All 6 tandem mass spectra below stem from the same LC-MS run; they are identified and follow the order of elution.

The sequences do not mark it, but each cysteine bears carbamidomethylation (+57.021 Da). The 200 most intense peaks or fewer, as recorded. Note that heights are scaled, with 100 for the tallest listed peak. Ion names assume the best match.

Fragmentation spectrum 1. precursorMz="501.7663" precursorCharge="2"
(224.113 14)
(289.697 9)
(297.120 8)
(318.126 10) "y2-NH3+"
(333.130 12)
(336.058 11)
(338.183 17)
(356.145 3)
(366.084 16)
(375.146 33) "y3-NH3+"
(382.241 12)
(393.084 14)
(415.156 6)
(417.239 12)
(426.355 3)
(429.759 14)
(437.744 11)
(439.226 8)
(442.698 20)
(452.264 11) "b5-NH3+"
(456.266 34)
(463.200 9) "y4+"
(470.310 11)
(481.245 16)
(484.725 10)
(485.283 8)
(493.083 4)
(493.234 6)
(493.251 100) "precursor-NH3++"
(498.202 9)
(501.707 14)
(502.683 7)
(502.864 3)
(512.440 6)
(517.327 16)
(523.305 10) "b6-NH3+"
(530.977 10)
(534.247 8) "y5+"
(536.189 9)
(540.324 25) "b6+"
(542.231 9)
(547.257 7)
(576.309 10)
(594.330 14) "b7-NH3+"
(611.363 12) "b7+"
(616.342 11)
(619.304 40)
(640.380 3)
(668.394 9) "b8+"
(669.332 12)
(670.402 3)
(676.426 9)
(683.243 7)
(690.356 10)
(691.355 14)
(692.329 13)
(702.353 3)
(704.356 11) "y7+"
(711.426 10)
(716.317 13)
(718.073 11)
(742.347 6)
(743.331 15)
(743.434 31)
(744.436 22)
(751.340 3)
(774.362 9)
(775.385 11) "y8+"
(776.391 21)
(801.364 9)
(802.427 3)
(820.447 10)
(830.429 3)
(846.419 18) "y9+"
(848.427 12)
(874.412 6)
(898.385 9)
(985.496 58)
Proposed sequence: RAALGAAGCR
Estimated probability: 0.99
Close rivals: -
Modifications: only the fixed ones | Molecular formula: C39H71N17O12S | Monoisotopic mass: 1001.5189 Da | Precursor mass error: -0.8 ppm | Backbone bonds with an ion: 7 of 9 | Protein match: Riboflavin biosynthesis protein RibD (ribD, Q57DY3) | Position in protein: 267-276 | Observed mass: 1001.518 Da

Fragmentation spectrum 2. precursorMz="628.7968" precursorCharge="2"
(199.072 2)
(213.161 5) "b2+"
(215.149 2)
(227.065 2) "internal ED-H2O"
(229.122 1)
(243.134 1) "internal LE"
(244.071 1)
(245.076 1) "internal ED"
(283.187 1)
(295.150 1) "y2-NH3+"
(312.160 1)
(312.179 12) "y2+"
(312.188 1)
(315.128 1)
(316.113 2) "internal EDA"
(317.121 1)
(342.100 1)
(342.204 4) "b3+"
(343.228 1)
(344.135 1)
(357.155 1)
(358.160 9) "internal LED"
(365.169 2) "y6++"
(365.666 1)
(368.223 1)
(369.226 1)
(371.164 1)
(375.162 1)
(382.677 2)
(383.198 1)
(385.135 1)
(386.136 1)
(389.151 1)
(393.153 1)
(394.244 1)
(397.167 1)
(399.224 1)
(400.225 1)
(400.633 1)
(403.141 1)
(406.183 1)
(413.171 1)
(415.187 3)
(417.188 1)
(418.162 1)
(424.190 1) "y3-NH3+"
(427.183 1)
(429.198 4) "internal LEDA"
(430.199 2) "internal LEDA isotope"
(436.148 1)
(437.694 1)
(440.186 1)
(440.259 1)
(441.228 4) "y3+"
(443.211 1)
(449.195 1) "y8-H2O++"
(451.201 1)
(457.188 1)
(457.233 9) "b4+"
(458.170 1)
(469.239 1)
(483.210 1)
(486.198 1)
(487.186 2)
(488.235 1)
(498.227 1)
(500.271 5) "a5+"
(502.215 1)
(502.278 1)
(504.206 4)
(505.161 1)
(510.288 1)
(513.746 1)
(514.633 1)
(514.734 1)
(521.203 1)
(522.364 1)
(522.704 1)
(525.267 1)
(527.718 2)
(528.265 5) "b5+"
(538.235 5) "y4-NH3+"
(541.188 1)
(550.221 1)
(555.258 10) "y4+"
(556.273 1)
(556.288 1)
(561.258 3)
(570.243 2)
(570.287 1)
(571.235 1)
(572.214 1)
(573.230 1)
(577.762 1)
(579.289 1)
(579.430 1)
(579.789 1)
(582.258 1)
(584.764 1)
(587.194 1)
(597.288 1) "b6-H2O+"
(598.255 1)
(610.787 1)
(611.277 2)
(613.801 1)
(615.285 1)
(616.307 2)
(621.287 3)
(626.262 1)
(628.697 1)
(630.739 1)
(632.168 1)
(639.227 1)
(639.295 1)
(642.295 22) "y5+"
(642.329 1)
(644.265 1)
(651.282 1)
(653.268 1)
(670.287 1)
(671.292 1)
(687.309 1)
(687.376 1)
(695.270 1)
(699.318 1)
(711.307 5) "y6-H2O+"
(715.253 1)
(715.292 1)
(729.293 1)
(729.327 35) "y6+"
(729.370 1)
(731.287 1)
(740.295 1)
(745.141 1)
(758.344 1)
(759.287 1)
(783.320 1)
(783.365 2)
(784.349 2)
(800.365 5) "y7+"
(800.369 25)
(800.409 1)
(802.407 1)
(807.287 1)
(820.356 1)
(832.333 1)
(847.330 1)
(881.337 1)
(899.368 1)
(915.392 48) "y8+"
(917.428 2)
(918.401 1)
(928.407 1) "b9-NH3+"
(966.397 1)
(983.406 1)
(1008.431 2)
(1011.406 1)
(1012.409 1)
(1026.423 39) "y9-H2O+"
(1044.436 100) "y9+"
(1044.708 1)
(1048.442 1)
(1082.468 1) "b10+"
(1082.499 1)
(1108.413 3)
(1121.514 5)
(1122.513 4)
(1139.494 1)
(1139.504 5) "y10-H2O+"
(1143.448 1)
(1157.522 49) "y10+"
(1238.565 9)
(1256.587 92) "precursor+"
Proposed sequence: VLEDASSNEHR
Estimated probability: 0.99
Close rivals: -
Modifications: none | Molecular formula: C50H81N17O21 | Monoisotopic mass: 1255.5793 Da | Precursor mass error: -0.2 ppm | Backbone bonds with an ion: 10 of 10 | Protein match: ATP synthase epsilon chain (atpC, Q57B89) | Position in protein: 105-115 | Observed mass: 1255.579 Da

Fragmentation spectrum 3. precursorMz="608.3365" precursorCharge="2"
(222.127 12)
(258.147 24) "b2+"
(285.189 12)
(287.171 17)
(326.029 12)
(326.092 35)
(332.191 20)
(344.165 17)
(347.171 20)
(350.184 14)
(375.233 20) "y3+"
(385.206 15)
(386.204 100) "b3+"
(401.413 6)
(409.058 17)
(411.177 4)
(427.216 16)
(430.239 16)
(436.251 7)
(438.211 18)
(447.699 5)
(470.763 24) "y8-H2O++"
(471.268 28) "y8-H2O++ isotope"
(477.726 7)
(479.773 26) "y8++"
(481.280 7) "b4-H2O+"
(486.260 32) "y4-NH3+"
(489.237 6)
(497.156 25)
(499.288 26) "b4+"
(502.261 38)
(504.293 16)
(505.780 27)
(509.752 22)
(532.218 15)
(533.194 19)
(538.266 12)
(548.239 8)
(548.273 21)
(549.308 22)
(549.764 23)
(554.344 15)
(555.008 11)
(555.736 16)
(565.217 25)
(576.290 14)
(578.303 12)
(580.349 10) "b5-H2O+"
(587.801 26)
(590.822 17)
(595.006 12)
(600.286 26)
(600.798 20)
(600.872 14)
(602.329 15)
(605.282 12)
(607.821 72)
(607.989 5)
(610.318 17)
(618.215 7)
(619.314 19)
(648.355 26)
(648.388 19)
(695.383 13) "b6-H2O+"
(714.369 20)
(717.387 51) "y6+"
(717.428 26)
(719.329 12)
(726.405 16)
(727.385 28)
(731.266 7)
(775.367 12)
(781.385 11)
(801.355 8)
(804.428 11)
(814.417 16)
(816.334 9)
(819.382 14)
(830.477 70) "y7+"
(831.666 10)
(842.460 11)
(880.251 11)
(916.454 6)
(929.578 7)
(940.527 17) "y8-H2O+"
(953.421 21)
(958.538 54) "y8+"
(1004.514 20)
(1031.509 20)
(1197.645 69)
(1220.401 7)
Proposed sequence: EKQIVDQSIR
Estimated probability: 0.90
Close rivals: -
Modifications: none | Molecular formula: C51H90N16O18 | Monoisotopic mass: 1214.6619 Da | Precursor mass error: -2.8 ppm | Backbone bonds with an ion: 4 of 9 | Protein match: RbsA-3, ribose ABC transporter, ATP-binding protein (rbsA-3, Q578Y2) | Position in protein: 388-397 | Observed mass: 1214.658 Da

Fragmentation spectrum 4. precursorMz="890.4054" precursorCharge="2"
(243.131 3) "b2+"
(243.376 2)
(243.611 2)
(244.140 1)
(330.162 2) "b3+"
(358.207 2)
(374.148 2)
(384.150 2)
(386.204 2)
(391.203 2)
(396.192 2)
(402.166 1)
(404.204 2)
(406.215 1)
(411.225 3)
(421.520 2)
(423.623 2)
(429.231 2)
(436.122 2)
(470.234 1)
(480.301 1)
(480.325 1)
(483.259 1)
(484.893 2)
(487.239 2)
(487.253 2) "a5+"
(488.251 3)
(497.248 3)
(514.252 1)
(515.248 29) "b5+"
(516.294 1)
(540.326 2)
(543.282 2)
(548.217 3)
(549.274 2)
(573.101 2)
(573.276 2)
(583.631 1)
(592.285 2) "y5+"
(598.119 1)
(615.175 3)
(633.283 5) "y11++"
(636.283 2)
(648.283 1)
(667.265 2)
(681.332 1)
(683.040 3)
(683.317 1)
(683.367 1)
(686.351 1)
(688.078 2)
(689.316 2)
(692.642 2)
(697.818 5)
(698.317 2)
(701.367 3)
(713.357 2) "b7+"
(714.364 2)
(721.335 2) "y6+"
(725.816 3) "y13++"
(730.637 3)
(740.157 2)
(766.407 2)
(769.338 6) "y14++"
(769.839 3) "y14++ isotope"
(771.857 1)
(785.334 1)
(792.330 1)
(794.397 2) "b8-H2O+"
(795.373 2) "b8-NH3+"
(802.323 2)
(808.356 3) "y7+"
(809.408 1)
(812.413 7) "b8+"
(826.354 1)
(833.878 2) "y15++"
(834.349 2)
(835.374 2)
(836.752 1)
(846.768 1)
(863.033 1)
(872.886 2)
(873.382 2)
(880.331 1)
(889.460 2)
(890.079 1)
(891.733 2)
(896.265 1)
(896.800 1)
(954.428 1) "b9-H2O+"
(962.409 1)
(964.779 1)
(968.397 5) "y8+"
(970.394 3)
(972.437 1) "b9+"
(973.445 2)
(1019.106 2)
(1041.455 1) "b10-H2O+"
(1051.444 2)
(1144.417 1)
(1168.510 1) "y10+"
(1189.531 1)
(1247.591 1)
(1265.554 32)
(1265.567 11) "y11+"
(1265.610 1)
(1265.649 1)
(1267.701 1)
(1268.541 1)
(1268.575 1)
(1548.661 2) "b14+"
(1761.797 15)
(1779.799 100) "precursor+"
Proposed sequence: IESGQPTVCSETCVGR
Estimated probability: 0.99
Close rivals: -
Modifications: only the fixed ones | Molecular formula: C70H118N22O28S2 | Monoisotopic mass: 1778.7927 Da | Precursor mass error: +2.0 ppm | Backbone bonds with an ion: 11 of 15 | Protein match: NarH, respiratory nitrate reductase, beta subunit (narH, Q577B3) | Position in protein: 250-265 | Observed mass: 1778.796 Da

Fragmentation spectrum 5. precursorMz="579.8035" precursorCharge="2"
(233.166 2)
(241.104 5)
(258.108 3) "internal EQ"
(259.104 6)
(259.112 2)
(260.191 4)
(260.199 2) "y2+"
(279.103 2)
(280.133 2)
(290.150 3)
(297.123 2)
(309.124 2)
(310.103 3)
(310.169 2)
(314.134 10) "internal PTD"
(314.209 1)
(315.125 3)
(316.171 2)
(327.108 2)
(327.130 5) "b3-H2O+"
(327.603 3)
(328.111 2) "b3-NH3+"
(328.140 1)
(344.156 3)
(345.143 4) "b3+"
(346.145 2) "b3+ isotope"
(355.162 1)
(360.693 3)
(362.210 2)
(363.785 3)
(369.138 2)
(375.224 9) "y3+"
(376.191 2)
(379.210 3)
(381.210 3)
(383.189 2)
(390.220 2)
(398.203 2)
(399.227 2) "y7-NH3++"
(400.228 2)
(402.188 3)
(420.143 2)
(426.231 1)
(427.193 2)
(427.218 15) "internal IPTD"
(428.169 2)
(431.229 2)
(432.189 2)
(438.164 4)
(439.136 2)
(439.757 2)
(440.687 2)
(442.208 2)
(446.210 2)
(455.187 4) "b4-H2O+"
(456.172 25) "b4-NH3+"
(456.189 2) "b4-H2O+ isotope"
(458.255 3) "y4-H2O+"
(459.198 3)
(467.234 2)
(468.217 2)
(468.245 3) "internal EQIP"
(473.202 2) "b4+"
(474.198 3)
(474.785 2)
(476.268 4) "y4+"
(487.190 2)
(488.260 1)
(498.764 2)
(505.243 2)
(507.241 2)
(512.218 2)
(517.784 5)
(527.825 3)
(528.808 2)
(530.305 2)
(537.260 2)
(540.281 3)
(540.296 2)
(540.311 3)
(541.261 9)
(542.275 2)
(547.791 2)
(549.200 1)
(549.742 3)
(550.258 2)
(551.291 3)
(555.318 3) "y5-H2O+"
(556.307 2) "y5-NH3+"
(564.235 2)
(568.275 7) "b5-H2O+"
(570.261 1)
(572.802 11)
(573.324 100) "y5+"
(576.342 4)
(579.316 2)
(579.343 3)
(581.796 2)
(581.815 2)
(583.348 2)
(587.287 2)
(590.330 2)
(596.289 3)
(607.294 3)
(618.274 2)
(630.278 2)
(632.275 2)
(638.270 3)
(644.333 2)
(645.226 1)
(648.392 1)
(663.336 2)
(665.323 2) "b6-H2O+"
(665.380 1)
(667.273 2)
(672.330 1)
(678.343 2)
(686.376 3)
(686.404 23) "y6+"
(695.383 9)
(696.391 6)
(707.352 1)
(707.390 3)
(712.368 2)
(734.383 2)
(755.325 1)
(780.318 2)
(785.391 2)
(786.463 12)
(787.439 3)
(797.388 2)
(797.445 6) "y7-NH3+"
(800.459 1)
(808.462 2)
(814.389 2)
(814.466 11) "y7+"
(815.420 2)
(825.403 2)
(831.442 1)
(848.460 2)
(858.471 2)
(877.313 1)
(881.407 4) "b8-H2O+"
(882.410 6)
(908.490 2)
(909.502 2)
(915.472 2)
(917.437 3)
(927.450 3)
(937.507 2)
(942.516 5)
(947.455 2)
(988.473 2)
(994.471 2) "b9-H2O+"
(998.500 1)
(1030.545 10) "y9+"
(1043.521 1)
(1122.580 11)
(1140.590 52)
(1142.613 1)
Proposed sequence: QSEQIPTDLK
Estimated probability: 0.99
Close rivals: -
Modifications: none | Molecular formula: C49H83N13O19 | Monoisotopic mass: 1157.5928 Da | Precursor mass error: -0.3 ppm | Backbone bonds with an ion: 7 of 9 | Protein match: Chaperonin, 33 kDa (BruAb1_0329, Q57F55) | Position in protein: 176-185 | Observed mass: 1157.592 Da

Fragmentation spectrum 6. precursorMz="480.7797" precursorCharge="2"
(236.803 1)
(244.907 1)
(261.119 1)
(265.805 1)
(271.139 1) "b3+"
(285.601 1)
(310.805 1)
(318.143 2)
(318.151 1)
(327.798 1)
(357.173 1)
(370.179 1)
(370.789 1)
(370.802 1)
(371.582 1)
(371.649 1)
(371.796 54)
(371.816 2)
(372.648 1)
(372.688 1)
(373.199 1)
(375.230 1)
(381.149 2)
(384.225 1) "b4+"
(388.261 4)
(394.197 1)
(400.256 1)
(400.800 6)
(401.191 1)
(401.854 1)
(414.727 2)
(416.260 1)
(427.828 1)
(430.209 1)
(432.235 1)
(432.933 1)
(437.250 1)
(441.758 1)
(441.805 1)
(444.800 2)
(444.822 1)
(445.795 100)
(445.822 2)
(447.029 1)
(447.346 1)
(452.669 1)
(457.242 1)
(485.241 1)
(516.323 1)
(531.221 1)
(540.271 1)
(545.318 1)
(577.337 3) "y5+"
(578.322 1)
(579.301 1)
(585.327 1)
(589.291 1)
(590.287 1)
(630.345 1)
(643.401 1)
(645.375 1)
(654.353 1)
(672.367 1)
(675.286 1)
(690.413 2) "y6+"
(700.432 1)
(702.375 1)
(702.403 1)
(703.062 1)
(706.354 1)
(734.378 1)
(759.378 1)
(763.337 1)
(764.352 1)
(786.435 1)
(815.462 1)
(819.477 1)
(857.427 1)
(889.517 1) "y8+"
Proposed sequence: AAQLPYGLK
Estimated probability: 0.90
Close rivals: -
Modifications: none | Molecular formula: C45H73N11O12 | Monoisotopic mass: 959.5440 Da | Precursor mass error: +0.9 ppm | Backbone bonds with an ion: 3 of 8 | Protein match: BON domain-containing protein (BruAb1_0658, Q57EA1) | Position in protein: 194-202 | Observed mass: 959.545 Da

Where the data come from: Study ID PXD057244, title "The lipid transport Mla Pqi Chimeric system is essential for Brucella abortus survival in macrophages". In terms of species, the sample is from Brucella abortus. The sample: material: cell lysate; extract: Strep-tag affinity pull-down of MpcA (MagStrep XT beads). Proteolysis: trypsin. Measured on timsTOF Pro.